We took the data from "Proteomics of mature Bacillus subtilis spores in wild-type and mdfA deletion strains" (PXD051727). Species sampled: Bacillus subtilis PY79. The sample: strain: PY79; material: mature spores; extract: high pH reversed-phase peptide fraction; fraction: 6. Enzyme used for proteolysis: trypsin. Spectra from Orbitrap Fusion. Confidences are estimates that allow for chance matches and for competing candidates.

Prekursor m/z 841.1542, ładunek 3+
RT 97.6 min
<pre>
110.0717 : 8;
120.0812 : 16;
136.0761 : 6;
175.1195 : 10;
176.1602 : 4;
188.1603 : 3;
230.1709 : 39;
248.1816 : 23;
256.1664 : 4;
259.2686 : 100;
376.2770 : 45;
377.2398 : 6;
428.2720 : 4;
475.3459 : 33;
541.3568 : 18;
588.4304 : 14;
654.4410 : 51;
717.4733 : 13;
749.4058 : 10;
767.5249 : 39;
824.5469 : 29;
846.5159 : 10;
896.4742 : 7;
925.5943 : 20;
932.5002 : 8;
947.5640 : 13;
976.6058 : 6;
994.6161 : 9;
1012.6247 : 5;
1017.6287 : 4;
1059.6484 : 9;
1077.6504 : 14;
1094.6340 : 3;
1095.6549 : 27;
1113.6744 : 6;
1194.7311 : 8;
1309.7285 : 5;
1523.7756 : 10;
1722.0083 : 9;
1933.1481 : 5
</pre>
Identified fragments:
376.2770,y1 +K(+229.16)
475.3459,y2 +V
588.4304,y3 +I
717.4733,y4 +E
846.5159,y5 +E
947.5640,y6 +T
1094.6340,y7 +F
1309.7285,y10 +SGA
428.2720,b2 +(+229.16)-PT
541.3568,b3 +I
654.4410,b4 +L
767.5249,b5 +I
824.5469,b6 +G
925.5943,b7 +T
1012.6247,b8 +S
1113.6744,b9 +T
994.6161,b8-H2O
1095.6549,b9-H2O
1194.7311,b10-H2O
120.0812,immonium F
230.1709,cleaved tag
Best hit: (+229.16)-PTILIGTSTVSGAFTEEIVK(+229.16) (99%)
PTMs: a TMT 6/10/11-plex tag on the N-terminus and a TMT 6/10/11-plex tag on K20
Chemical formula: C109[13C]8H195N23[15N]2O35
Calculated mass: 2520.4457 Da
Cleavages seen: 16 of 19
Taxon: Bacillus subtilis
Neutral mass: 2520.441 Da